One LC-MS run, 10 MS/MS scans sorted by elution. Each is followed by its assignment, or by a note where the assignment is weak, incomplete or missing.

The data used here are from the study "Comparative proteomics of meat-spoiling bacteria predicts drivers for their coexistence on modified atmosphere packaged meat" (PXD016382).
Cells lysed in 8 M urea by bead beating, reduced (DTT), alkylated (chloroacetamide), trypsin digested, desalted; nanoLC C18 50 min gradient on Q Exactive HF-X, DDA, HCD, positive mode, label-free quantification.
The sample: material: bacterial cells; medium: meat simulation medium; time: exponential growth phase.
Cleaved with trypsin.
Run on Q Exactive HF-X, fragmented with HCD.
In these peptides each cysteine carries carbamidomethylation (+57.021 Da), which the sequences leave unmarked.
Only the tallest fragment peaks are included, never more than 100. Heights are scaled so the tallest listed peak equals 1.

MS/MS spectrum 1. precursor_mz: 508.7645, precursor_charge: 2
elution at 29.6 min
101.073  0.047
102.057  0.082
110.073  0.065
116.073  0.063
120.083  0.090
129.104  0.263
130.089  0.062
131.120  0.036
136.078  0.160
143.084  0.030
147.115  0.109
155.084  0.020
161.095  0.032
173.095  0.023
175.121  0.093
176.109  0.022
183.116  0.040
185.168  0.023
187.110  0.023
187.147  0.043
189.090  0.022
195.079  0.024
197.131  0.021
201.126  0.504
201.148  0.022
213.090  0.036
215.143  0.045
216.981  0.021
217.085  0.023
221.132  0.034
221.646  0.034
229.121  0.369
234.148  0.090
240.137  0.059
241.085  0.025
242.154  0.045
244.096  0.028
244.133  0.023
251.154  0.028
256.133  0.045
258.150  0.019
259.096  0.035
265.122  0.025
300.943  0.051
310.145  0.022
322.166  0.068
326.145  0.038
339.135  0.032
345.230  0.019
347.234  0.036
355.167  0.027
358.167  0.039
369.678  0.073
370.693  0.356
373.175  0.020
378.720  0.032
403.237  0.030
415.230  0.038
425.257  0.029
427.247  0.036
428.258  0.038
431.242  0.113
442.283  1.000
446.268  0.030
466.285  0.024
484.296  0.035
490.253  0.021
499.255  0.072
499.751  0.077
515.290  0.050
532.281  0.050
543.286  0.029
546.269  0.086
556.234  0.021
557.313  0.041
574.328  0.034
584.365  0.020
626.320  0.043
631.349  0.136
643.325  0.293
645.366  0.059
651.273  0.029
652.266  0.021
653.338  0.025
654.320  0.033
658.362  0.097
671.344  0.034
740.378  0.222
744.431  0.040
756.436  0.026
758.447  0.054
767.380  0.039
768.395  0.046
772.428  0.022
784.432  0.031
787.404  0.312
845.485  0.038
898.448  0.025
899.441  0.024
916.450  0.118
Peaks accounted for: 175.121 -> y1 | 345.230 -> y3 | 442.283 -> y4 | 221.646 -> y4(2+) | 557.313 -> y5 | 658.362 -> y6 | 787.404 -> y7 | 916.450 -> y8 | 229.121 -> b2 | 358.167 -> b3 | 425.257 -> y4-17 | 556.234 -> b5-18 | 201.126 -> a2 | 499.255 -> precursor-18(2+) | 499.751 -> precursor-17(2+) | 102.057 -> E immonium
Top candidate: VEETDPGIR selected as M+1 (0.99)
Backbone bonds with an ion: 7 of 8

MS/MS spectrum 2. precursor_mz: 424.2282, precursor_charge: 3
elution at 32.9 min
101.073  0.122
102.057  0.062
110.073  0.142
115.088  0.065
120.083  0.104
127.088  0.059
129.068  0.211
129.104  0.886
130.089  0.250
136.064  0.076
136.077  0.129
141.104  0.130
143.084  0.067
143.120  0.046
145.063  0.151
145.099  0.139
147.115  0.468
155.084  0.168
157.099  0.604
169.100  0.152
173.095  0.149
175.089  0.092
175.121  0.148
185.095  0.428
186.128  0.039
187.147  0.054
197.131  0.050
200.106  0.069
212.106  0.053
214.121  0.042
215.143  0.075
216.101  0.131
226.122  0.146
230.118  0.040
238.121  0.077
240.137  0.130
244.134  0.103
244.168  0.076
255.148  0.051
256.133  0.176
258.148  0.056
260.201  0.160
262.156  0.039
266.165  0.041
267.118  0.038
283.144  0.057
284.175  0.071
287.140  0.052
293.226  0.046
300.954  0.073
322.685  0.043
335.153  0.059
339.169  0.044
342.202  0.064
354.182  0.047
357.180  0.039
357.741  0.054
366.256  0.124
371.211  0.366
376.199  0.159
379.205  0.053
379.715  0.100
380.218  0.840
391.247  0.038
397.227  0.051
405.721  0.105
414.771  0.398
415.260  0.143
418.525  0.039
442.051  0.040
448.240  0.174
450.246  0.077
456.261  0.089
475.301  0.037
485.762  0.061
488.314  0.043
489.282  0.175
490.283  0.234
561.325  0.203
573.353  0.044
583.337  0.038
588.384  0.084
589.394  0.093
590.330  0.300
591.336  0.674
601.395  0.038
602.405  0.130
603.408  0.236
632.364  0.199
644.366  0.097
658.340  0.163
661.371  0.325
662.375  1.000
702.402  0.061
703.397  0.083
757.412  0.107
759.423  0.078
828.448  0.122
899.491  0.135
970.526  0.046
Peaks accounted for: 147.115 -> y1 | 284.175 -> y2 | 456.261 -> y4 | 658.340 -> y5 | 757.412 -> y6 | 379.205 -> y6(2+) | 828.448 -> y7 | 899.491 -> y8 | 450.246 -> y8(2+) | 970.526 -> y9 | 485.762 -> y9(2+) | 129.068 -> b2 | 200.106 -> b3 | 129.104 -> y1-18 | 130.089 -> y1-17 | 266.165 -> y2-18 | 405.721 -> y7-18(2+) | 283.144 -> b4-18 | 354.182 -> b5-18 | 101.073 -> a2 | 110.073 -> H immonium
Top candidate: AGATAAAVW[Oxidation]TAHK (0.75)

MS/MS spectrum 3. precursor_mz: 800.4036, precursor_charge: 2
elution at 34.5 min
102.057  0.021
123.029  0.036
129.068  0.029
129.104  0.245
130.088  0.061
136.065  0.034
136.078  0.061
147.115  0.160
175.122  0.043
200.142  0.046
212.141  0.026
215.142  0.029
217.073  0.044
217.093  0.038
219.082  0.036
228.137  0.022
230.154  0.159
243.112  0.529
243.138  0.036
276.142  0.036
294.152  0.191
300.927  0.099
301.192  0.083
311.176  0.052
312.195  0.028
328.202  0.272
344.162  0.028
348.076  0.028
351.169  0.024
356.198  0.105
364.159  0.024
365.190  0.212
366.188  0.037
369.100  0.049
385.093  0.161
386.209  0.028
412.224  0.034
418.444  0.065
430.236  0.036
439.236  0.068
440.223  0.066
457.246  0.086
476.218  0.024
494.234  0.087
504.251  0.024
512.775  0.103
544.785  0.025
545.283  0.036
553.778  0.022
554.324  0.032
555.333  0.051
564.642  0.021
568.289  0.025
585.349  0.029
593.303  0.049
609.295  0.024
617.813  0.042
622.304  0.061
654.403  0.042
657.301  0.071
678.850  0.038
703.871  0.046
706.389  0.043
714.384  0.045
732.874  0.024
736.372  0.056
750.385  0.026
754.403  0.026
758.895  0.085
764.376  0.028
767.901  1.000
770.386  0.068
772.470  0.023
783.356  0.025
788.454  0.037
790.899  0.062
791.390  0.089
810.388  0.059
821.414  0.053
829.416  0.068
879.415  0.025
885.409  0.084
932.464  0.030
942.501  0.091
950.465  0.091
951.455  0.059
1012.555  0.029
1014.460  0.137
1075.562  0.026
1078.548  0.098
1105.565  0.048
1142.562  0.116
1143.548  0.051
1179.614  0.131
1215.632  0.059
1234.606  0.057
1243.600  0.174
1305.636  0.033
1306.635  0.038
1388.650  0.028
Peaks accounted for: 147.115 -> y1 | 294.152 -> y2 | 365.190 -> y3 | 494.234 -> y4 | 657.301 -> y5 | 770.386 -> y6 | 885.409 -> y7 | 1014.460 -> y8 | 1142.562 -> y9 | 1243.600 -> y10 | 622.304 -> y10(2+) | 678.850 -> y11(2+) | 764.376 -> y13(2+) | 129.068 -> b2 | 243.112 -> b3 | 356.198 -> b4 | 457.246 -> b5 | 585.349 -> b6 | 714.384 -> b7 | 829.416 -> b8 | 942.501 -> b9 | 1105.565 -> b10 | 1234.606 -> b11 | 617.813 -> b11(2+) | 1305.636 -> b12 | 129.104 -> y1-18 | 130.088 -> y1-17 | 230.154 -> y2-64 | 276.142 -> y2-18 | 301.192 -> y3-64 | 430.236 -> y4-64 | 476.218 -> y4-18 | 593.303 -> y5-64 | 706.389 -> y6-64 | 821.414 -> y7-64 | 950.465 -> y8-64 | 439.236 -> b5-18 | 440.223 -> b5-17 | 609.295 -> b11-17(2+) | 328.202 -> a4 | 767.901 -> precursor-64(2+) | 790.899 -> precursor-18(2+) | 791.390 -> precursor-17(2+) | 200.142 -> internal-NI-28 | 215.142 -> internal-IT | 219.082 -> internal-AM[Oxidation] | 228.137 -> internal-NI | 386.209 -> internal-GNIT | 102.057 -> E immonium | 136.078 -> Y immonium | 1306.635 -> b12 M+1
Top candidate: AGNITKEDLYEAM[Oxidation]K selected as M+1 (0.99)
Backbone bonds with an ion: 13 of 13

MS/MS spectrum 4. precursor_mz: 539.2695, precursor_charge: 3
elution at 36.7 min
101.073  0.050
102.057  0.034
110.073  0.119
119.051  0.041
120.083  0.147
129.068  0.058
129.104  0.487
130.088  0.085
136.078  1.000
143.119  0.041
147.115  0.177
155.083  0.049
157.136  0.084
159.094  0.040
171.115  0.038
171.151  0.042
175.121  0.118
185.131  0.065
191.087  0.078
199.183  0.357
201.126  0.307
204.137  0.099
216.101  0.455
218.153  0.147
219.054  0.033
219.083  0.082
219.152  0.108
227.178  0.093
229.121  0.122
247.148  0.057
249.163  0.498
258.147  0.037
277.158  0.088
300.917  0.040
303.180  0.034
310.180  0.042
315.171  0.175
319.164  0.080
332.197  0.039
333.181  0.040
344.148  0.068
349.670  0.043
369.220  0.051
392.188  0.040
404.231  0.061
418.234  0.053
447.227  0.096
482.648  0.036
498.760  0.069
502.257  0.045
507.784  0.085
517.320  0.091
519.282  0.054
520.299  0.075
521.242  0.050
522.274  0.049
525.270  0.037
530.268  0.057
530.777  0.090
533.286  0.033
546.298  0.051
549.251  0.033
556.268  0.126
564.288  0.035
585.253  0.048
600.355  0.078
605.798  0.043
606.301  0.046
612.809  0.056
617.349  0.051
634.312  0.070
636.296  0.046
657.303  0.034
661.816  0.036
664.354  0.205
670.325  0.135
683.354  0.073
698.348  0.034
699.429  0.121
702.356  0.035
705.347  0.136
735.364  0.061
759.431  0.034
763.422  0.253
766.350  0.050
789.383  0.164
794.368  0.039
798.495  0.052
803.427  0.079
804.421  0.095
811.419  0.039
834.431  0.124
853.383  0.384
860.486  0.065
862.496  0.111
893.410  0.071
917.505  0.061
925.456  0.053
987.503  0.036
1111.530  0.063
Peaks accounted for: 147.115 -> y1 | 218.153 -> y2 | 332.197 -> y3 | 447.227 -> y4 | 546.298 -> y5 | 683.354 -> y6 | 811.419 -> y7 | 925.456 -> y8 | 498.760 -> y9(2+) | 1111.530 -> y10 | 556.268 -> y10(2+) | 612.809 -> y11(2+) | 670.325 -> y12(2+) | 277.158 -> b2 | 392.188 -> b3 | 129.104 -> y1-18 | 130.088 -> y1-17 | 201.126 -> y2-17 | 315.171 -> y3-17 | 661.816 -> y12-17(2+) | 249.163 -> a2 | 344.148 -> internal-DID | 101.073 -> Q immonium | 110.073 -> H immonium | 136.078 -> Y immonium
Top candidate: YLDIDANQHVN[Deamidated]NAK (0.50) / YLDIDANQHVNN[Deamidated]AK (0.45)

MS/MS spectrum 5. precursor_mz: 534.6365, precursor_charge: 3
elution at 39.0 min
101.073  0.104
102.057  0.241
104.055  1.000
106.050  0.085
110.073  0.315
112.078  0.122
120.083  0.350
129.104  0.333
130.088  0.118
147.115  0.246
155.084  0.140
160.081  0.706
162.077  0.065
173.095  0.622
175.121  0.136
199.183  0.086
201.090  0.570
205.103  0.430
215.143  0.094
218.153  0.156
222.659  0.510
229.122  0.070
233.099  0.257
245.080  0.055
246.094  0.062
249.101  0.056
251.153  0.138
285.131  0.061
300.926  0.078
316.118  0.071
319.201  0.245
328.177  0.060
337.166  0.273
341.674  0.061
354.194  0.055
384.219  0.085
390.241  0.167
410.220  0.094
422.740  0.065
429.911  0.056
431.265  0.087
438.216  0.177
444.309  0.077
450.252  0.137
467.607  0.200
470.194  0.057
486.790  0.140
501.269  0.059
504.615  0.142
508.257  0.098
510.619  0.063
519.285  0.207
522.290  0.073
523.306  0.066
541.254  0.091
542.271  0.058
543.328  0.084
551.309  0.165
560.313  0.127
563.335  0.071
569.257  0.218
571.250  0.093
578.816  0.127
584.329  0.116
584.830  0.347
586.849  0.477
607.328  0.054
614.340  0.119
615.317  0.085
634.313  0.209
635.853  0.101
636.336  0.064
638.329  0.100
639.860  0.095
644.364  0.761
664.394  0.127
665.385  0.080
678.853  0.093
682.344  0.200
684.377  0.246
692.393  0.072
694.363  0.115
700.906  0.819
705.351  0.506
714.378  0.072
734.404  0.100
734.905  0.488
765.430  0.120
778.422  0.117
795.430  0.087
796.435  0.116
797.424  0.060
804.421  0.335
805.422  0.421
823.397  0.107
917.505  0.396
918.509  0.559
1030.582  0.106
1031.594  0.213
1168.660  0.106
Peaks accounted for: 175.121 -> y1 | 444.309 -> y3 | 222.659 -> y3(2+) | 422.740 -> y7(2+) | 486.790 -> y8(2+) | 543.328 -> y9(2+) | 586.849 -> y10(2+) | 644.364 -> y11(2+) | 429.911 -> y11(3+) | 700.906 -> y12(2+) | 467.607 -> y12(3+) | 765.430 -> y13(2+) | 510.619 -> y13(3+) | 201.090 -> b2 | 635.853 -> y11-17(2+) | 692.393 -> y12-17(2+) | 173.095 -> a2 | 102.057 -> E immonium
Top candidate: AEIDSLKVEGDLRR selected as M+1 (0.50) / AEIDSIKVEGDLRR selected as M+1 (0.50)

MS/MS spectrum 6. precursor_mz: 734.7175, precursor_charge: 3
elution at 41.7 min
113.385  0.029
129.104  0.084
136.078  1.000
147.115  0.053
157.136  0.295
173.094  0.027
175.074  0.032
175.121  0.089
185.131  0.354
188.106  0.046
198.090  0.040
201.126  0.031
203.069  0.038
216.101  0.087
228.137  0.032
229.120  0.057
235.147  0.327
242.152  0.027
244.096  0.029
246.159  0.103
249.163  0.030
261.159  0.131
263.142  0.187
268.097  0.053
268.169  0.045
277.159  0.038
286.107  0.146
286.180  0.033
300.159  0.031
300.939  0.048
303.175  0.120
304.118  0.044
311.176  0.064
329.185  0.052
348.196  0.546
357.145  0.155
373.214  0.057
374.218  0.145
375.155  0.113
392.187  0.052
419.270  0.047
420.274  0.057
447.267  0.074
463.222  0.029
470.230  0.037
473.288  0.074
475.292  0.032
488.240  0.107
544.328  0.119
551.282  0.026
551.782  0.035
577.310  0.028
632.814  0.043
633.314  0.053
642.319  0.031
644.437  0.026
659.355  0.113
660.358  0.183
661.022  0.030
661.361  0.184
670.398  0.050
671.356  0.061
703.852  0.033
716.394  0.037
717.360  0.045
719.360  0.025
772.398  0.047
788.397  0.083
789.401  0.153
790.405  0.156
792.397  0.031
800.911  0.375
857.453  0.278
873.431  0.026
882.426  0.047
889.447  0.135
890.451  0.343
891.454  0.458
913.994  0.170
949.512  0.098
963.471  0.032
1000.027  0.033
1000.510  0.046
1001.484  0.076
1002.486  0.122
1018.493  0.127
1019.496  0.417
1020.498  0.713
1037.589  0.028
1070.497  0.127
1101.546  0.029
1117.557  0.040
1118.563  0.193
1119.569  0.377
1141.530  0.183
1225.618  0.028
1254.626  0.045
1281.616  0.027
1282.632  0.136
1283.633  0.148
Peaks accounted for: 147.115 -> y1 | 261.159 -> y2 | 800.911 -> y14(2+) | 857.453 -> y15(2+) | 913.994 -> y16(2+) | 949.512 -> y17(2+) | 203.069 -> b2 | 304.118 -> b3 | 375.155 -> b4 | 488.240 -> b5 | 772.398 -> b8 | 129.104 -> y1-18 | 792.397 -> y14-17(2+) | 286.107 -> b3-18 | 357.145 -> b4-18 | 470.230 -> b5-18 | 1019.496 -> b19-17(2+) | 175.074 -> a2
Top candidate: DSTALIGNERPVETTQLDNK selected as M+1 (0.90)
Backbone bonds with an ion: 8 of 19

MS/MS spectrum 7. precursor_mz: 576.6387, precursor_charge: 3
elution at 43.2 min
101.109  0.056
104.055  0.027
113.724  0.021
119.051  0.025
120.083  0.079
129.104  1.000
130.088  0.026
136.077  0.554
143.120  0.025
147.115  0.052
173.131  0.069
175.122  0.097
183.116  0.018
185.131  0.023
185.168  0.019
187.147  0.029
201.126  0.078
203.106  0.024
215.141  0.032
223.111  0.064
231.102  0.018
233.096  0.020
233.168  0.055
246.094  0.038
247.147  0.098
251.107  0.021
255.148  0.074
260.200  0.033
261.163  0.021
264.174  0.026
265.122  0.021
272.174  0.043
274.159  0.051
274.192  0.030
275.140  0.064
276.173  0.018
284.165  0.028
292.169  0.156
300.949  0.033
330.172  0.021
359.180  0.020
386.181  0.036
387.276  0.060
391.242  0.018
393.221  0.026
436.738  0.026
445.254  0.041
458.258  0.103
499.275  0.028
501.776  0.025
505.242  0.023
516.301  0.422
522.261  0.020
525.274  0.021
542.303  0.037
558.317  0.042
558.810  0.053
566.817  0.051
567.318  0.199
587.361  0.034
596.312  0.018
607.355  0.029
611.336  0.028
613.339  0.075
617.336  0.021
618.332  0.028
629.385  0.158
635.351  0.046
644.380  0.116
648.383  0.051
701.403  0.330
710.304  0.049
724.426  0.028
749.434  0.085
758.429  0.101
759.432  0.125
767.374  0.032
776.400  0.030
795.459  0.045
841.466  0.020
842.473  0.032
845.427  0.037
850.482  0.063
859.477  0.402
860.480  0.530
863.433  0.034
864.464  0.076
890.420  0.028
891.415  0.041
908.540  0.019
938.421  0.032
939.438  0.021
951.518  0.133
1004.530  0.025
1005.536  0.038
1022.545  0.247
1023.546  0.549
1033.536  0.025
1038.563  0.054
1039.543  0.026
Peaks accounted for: 175.122 -> y1 | 274.192 -> y2 | 387.276 -> y3 | 587.361 -> y5 | 644.380 -> y6 | 701.403 -> y7 | 864.464 -> y8 | 951.518 -> y9 | 542.303 -> b5 | 613.339 -> b6 | 776.400 -> b7 | 863.433 -> b8 | 525.274 -> b5-17 | 596.312 -> b6-17 | 845.427 -> b8-18 | 505.242 -> b9-17(2+) | 101.109 -> K immonium | 136.077 -> Y immonium
Top candidate: DKINAAYSYGGAELVR selected as M+1 (0.99)
Backbone bonds with an ion: 10 of 15

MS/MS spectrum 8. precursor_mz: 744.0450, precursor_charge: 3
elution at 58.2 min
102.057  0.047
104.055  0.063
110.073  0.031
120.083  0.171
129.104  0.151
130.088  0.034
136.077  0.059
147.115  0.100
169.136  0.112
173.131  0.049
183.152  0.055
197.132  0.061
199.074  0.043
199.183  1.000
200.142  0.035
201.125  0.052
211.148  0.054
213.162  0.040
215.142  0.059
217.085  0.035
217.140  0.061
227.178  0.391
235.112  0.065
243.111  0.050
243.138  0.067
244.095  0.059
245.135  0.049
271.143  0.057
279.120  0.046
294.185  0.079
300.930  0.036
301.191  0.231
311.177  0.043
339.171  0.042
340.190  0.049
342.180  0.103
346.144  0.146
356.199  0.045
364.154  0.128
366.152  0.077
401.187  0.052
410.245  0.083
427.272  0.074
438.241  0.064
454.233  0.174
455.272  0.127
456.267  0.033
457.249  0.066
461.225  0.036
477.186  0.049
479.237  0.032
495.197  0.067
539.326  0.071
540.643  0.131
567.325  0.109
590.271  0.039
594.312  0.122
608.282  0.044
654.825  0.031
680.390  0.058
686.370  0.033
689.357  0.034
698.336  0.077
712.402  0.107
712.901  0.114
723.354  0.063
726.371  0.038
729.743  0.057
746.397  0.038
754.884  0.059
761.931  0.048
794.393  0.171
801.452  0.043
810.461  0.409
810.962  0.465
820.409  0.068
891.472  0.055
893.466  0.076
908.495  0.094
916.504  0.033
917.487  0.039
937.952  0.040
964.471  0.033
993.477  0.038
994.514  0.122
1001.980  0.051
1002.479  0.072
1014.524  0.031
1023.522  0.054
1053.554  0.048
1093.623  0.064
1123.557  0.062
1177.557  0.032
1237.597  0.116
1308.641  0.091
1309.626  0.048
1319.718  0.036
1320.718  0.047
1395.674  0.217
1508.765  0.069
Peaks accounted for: 147.115 -> y1 | 294.185 -> y2 | 457.249 -> y3 | 594.312 -> y4 | 723.354 -> y5 | 794.393 -> y6 | 893.466 -> y7 | 994.514 -> y8 | 1123.557 -> y9 | 1237.597 -> y10 | 1308.641 -> y11 | 654.825 -> y11(2+) | 1395.674 -> y12 | 698.336 -> y12(2+) | 1508.765 -> y13 | 754.884 -> y13(2+) | 820.409 -> y14(2+) | 1001.980 -> y17(2+) | 227.178 -> b2 | 129.104 -> y1-18 | 130.088 -> y1-17 | 199.183 -> a2 | 346.144 -> internal-ESF-18 | 364.154 -> internal-ESF | 366.152 -> internal-SFM | 479.237 -> internal-SFML | 495.197 -> internal-ESFM | 102.057 -> E immonium | 104.055 -> M immonium | 110.073 -> H immonium | 120.083 -> F immonium | 136.077 -> Y immonium | 1002.479 -> y17(2+) M+1
Top candidate: LIESFMLSANETVAEHYFK selected as M+1 (0.99)
Backbone bonds with an ion: 15 of 18

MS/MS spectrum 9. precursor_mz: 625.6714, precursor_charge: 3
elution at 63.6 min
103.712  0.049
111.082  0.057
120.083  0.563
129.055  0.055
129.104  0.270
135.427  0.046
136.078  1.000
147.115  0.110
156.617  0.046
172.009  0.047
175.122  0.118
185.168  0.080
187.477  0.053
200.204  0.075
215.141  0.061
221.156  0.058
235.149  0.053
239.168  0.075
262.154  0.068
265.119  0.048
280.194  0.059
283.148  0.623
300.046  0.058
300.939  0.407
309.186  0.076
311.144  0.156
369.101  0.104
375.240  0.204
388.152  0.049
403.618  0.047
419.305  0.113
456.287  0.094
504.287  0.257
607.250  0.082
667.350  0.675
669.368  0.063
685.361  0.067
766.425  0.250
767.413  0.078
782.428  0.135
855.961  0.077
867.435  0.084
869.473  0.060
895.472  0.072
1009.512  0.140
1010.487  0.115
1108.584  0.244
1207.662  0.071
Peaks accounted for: 175.122 -> y1 | 262.154 -> y2 | 375.240 -> y3 | 504.287 -> y4 | 895.472 -> y7 | 1009.512 -> y8 | 782.428 -> y13(2+) | 855.961 -> y14(2+) | 311.144 -> b2 | 667.350 -> b5 | 766.425 -> b6 | 1108.584 -> b9 | 1207.662 -> b10 | 283.148 -> a2 | 456.287 -> internal-LDKV | 120.083 -> F immonium | 136.078 -> Y immonium
Top candidate: YFLDKVVNEVYELSR selected as M+1 (0.99)
Backbone bonds with an ion: 12 of 14

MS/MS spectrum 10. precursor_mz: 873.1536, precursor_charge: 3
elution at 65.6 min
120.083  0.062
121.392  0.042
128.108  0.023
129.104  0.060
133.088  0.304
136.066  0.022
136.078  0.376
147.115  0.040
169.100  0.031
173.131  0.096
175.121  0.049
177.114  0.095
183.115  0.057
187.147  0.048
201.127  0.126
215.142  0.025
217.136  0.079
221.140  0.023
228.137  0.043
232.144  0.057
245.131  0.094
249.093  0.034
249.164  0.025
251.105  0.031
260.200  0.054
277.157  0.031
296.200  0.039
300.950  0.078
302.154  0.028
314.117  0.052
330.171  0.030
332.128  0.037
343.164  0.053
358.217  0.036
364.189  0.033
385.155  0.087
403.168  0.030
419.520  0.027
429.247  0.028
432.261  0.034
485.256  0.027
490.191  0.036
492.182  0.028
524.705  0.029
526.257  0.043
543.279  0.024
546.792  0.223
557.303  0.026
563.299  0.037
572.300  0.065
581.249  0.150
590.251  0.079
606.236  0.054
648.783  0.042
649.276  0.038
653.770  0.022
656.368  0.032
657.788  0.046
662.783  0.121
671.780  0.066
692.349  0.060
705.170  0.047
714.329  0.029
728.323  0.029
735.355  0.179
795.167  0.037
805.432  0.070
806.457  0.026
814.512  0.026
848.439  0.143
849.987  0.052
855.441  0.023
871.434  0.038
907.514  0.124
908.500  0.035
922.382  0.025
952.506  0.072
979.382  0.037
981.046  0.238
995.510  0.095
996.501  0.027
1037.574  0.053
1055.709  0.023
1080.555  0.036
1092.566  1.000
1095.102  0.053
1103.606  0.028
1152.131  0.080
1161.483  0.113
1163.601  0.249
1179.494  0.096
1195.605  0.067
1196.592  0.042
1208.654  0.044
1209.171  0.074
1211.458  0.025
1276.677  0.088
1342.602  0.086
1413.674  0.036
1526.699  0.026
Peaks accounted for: 147.115 -> y1 | 260.200 -> y2 | 187.147 -> y3(2+) | 814.512 -> y7 | 1055.709 -> y9 | 806.457 -> y14(2+) | 849.987 -> y15(2+) | 907.514 -> y16(2+) | 981.046 -> y17(2+) | 1037.574 -> y18(2+) | 1152.131 -> y20(2+) | 1208.654 -> y21(2+) | 201.127 -> b2 | 429.247 -> b4 | 543.279 -> b5 | 656.368 -> b6 | 129.104 -> y1-18 | 183.115 -> b2-18 | 296.200 -> b3-18 | 526.257 -> b5-17 | 173.131 -> a2 | 120.083 -> F immonium
Top candidate: VTLDNLFDSLQEGELKEVNVIIK selected as M+1 (0.98)
Backbone bonds with an ion: 13 of 22